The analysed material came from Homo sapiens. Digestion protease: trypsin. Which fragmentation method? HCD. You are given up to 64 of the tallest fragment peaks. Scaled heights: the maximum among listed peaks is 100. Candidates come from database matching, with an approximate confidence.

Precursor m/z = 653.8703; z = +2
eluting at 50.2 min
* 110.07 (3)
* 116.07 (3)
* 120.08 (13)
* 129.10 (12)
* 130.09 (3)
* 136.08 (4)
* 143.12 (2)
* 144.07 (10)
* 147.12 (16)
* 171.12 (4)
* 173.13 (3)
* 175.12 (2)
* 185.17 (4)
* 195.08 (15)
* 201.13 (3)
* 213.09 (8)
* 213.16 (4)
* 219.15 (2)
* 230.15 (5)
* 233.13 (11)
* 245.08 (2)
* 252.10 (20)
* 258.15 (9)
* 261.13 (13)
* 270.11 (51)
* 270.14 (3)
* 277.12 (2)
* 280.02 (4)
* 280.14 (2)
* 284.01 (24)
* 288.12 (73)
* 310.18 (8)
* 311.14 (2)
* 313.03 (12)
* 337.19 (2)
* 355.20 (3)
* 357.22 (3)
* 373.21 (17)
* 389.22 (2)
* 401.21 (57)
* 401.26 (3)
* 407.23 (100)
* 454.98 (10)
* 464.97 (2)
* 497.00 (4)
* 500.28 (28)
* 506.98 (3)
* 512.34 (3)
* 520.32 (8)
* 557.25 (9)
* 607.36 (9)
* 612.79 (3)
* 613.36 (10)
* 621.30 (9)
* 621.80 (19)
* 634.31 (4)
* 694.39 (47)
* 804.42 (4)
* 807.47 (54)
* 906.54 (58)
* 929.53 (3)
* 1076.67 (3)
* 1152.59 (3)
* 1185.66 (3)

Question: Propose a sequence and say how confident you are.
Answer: (ac)-TSGIVLSSLPYK
Confidence: 99%

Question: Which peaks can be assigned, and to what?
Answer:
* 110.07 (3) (none)
* 116.07 (3) (a1)
* 120.08 (13) (none)
* 129.10 (12) (y1-H2O)
* 130.09 (3) (y1-NH3)
* 136.08 (4) (imm. Y)
* 143.12 (2) (int. GI-CO)
* 144.07 (10) (b1)
* 147.12 (16) (y1)
* 171.12 (4) (int. GI)
* 173.13 (3) (int. LS-CO)
* 175.12 (2) (none)
* 185.17 (4) (int. IV-CO)
* 195.08 (15) (none)
* 201.13 (3) (int. LS)
* 213.09 (8) (b2-H2O)
* 213.16 (4) (int. IV)
* 219.15 (2) (none)
* 230.15 (5) (none)
* 233.13 (11) (int. PY-CO)
* 245.08 (2) (none)
* 252.10 (20) (none)
* 258.15 (9) (int. SGI)
* 261.13 (13) (int. PY)
* 270.11 (51) (b3-H2O)
* 270.14 (3) (none)
* 277.12 (2) (none)
* 280.02 (4) (none)
* 280.14 (2) (none)
* 284.01 (24) (none)
* 288.12 (73) (b3)
* 310.18 (8) (y2)
* 311.14 (2) (none)
* 313.03 (12) (none)
* 337.19 (2) (none)
* 355.20 (3) (none)
* 357.22 (3) (int. SGIV)
* 373.21 (17) (a4)
* 389.22 (2) (y3-H2O)
* 401.21 (57) (b4)
* 401.26 (3) (none)
* 407.23 (100) (y3)
* 454.98 (10) (none)
* 464.97 (2) (none)
* 497.00 (4) (none)
* 500.28 (28) (b5)
* 506.98 (3) (none)
* 512.34 (3) (none)
* 520.32 (8) (y4)
* 557.25 (9) (none)
* 607.36 (9) (y5)
* 612.79 (3) (none)
* 613.36 (10) (b6)
* 621.30 (9) (none)
* 621.80 (19) (none)
* 634.31 (4) (none)
* 694.39 (47) (y6)
* 804.42 (4) (none)
* 807.47 (54) (y7)
* 906.54 (58) (y8)
* 929.53 (3) (none)
* 1076.67 (3) (none)
* 1152.59 (3) (none)
* 1185.66 (3) (none)

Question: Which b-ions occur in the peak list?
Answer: b1, b3, b4, b5 and b6.

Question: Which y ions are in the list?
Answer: y1, y2, y3, y4, y5, y6, y7 and y8.